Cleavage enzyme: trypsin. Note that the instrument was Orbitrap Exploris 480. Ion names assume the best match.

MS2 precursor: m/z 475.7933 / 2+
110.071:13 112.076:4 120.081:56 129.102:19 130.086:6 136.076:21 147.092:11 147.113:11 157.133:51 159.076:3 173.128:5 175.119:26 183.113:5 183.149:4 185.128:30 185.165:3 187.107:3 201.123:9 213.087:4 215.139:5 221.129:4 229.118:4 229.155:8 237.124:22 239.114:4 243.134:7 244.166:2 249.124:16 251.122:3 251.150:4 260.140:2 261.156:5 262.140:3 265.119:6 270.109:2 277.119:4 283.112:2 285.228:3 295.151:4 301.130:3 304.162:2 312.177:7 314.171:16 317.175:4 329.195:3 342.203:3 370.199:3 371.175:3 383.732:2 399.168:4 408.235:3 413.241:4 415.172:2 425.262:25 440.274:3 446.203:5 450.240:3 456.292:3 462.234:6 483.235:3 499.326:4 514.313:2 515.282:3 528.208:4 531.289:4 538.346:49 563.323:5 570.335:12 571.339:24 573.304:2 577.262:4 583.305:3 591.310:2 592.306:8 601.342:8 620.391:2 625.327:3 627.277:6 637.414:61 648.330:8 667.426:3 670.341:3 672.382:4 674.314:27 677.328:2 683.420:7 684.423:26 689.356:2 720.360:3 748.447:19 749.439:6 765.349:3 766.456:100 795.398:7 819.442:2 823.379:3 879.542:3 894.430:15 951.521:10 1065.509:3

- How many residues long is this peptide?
  8 residues in total.

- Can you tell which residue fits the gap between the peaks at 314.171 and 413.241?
  Gap 99.070: valine (V), residue mass 99.068.

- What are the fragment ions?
  766.46 y6; 637.41 y5; 157.13 a2; 538.35 y4; 185.13 b2; 175.12 y1; 425.26 y3; 748.45 y6-H2O; 314.17 b3; 110.07 imm H; 201.12 int(EV-CO); 312.18 y2; 243.13 int(LE); 215.14 int(LE-CO); 413.24 b4; 295.15 y2-NH3; 229.12 int(EV); 251.15 int(LH); 408.24 y3-NH3; 440.27 y7²⁺; 342.20 int(LEV); 879.54 y7; 383.73 y6²⁺; 620.39 y5-NH3

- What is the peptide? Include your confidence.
  ALEVILHR, confident, 99%

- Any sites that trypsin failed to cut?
  No missed cleavages.

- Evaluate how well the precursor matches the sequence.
  The calculated m/z comes out at 475.7927, for an error of +1.2 ppm.